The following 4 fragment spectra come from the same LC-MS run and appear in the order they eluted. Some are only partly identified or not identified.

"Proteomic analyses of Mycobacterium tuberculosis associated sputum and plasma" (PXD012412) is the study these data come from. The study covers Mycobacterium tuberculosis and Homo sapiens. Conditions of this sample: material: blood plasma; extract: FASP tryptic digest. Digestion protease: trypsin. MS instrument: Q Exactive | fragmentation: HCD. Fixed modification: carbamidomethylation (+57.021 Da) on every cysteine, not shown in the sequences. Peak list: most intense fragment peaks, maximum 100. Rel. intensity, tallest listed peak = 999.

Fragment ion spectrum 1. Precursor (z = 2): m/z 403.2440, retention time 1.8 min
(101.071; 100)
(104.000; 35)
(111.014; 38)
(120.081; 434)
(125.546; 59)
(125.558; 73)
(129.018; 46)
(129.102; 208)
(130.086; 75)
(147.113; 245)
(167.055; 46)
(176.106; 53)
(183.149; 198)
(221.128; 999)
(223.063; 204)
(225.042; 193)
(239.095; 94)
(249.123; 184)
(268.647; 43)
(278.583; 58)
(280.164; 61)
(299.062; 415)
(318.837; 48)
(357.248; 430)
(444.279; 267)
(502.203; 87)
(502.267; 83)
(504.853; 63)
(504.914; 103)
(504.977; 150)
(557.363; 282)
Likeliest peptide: TFISPIK
Confidence in the match: 0.98
Bond coverage: 4 of 6
Order not fixed by the main ion series: T1-F2, P5-I6
Annotation: 120.08 (imm(F)), 129.10 (y(1)-H2O), 130.09 (y(1)-NH3), 147.11 (y(1)), 221.13 (a(2)), 249.12 (b(2)), 357.25 (y(3)), 444.28 (y(4)), 557.36 (y(5))

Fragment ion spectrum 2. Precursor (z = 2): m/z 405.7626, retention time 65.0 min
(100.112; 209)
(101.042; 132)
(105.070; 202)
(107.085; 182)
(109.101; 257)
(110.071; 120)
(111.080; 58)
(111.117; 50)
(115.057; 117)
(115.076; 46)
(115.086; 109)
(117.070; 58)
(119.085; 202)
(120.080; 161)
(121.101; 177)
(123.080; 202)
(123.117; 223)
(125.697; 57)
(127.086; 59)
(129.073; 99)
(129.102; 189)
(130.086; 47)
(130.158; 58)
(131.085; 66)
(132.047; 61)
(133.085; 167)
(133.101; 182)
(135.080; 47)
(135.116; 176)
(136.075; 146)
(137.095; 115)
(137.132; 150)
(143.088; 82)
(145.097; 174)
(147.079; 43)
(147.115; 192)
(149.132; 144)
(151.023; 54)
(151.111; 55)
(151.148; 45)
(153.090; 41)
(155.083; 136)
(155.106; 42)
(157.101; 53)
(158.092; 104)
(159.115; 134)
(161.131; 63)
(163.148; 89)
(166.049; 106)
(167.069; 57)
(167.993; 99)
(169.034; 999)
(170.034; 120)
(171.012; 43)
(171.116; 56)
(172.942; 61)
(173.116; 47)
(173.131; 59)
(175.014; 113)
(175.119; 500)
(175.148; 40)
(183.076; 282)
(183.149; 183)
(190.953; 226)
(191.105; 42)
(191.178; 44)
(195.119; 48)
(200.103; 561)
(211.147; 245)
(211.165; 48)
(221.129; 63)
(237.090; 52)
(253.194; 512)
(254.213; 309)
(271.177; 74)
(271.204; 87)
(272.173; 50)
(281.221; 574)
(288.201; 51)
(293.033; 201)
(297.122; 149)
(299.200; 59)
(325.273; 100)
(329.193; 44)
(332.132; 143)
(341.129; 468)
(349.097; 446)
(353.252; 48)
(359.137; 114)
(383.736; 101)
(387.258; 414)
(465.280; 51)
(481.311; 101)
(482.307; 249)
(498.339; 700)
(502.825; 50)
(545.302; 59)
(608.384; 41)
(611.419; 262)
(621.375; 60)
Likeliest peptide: AQIPILR
Confidence in the match: 0.60
Annotation: 158.09 (y(1)-NH3), 175.12 (y(1)), 183.08 (b(2)-NH3), 200.10 (b(2)), 271.18 (y(2)-NH3), 288.20 (y(2)), 481.31 (y(4)-NH3), 498.34 (y(4)), 611.42 (y(5))

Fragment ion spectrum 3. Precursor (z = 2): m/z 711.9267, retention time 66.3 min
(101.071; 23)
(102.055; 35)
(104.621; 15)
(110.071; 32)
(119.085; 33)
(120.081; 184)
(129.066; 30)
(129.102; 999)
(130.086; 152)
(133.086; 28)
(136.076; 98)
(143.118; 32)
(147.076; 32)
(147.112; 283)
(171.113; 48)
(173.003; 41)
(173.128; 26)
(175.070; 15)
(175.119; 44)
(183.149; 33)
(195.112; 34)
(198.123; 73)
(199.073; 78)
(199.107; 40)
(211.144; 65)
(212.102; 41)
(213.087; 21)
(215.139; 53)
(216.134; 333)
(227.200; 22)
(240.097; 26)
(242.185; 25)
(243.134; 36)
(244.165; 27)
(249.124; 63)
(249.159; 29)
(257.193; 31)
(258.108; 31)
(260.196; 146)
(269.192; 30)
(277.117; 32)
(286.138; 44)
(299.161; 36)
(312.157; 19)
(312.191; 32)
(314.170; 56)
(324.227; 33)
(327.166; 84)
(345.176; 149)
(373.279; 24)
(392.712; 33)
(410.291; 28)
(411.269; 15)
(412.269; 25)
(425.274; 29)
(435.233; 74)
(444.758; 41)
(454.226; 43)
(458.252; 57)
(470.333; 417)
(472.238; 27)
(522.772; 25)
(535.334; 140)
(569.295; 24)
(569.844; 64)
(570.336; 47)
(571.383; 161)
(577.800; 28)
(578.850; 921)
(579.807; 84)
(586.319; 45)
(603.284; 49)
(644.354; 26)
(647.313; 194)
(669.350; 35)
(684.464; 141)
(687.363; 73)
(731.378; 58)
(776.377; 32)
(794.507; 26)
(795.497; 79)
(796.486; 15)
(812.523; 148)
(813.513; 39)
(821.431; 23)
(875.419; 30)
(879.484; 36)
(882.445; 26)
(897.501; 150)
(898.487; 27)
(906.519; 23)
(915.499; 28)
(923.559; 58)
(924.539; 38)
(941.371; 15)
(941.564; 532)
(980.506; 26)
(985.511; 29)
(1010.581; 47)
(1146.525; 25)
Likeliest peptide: no reliable match

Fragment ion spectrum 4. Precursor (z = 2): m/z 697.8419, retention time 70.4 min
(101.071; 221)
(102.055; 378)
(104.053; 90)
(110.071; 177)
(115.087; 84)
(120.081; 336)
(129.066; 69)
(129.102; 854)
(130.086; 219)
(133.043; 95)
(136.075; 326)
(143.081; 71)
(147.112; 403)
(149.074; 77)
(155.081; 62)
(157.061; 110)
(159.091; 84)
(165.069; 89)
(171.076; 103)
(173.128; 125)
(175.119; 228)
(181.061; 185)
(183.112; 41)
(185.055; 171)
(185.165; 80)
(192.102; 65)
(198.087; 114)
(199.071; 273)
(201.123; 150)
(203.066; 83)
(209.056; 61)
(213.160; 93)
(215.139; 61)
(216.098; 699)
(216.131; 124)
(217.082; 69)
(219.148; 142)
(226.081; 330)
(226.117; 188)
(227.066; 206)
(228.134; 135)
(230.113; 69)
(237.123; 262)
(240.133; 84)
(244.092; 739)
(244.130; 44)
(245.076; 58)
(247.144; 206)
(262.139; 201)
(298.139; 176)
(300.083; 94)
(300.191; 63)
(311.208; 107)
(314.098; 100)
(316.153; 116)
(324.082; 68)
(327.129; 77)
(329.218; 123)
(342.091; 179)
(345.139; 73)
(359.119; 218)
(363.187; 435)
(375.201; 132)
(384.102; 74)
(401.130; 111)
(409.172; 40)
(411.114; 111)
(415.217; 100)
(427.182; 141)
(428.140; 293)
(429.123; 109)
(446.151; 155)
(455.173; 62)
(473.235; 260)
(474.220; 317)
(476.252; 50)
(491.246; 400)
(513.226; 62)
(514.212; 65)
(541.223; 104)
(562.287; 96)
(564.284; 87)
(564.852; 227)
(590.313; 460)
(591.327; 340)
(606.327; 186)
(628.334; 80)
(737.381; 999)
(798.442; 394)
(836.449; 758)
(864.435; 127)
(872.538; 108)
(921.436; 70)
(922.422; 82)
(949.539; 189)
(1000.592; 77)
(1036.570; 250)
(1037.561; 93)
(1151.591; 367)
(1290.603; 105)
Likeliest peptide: NEDSLVFVQTDK
Confidence in the match: 0.99
Bond coverage: 10 of 11
Order not fixed by the main ion series: N1-E2
Annotation: 101.07 (imm(Q)), 102.06 (imm(E)), 120.08 (imm(F)), 129.10 (y(1)-H2O), 130.09 (y(1)-NH3), 147.11 (y(1)), 173.13 (internal-SL-CO), 183.11 (internal-SL-H2O), 185.06 (internal-DS-H2O), 185.17 (internal-LV-CO), 199.07 (internal-TD-H2O), 201.12 (internal-SL), 203.07 (internal-DS), 213.16 (internal-LV), 216.10 (a(2)), 217.08 (internal-TD), 219.15 (internal-VF-CO), 226.08 (b(2)-H2O), 227.07 (b(2)-NH3), 228.13 (internal-VQ), 230.11 (internal-QT), 244.09 (b(2)), 244.13 (y(2)-H2O), 245.08 (internal-ED), 247.14 (internal-VF), 262.14 (y(2)), 300.19 (internal-SLV), 327.13 (internal-QTD-H2O), 342.09 (b(3)-NH3), 345.14 (internal-QTD), 359.12 (b(3)), 363.19 (y(3)), 375.20 (internal-FVQ), 415.22 (internal-DSLV), 428.14 (b(4)-H2O), 429.12 (b(4)-NH3), 446.15 (b(4)), 473.24 (y(4)-H2O), 474.22 (y(4)-NH3), 476.25 (internal-FVQT), 491.25 (y(4)), 541.22 (b(5)-H2O), 590.31 (y(5)), 737.38 (y(6)), 836.45 (y(7)), 949.54 (y(8)), 1036.57 (y(9)), 1151.59 (y(10))